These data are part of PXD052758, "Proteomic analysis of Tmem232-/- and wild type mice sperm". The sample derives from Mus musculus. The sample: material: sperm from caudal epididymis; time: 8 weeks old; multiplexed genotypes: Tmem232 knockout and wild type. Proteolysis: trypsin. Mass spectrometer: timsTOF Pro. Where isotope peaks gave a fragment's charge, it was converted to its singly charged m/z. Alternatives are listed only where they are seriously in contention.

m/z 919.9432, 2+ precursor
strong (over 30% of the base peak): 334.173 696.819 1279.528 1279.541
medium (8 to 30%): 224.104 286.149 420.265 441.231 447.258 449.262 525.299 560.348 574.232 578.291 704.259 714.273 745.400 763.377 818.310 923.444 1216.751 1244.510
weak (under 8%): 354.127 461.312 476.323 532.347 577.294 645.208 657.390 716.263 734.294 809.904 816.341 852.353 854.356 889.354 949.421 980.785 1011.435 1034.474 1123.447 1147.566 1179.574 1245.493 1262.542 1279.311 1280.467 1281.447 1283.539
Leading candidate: GYLLLPGC(cam)LC(cam)DHHQR
Conf.: 99%
Modified residues: carbamidomethylation on C8 and carbamidomethylation on C10
Molecular formula: C79H123N25O22S2
Calculated mass: 1837.8716 Da
Precursor mass error: +0.1 ppm
Bonds covered: 8 of 14
Protein: Protein SPMIP9 (Spmip9, Q9DAG4)
Residues: 149-163
Species: Mus musculus
Measured neutral mass: 1837.872 Da
Order not shown by the fragments: G1-Y2, G7-L9, H12-R15
Peak assignments: y2-NH3 (286.149); b3 (334.173); b4 (447.258); a5 (532.347); b5 (560.348); y4 (577.294); b6 (657.390); y11^2 (696.819); y13^2 (809.904); y6 (852.353); b10 (1147.566); y10 (1279.541)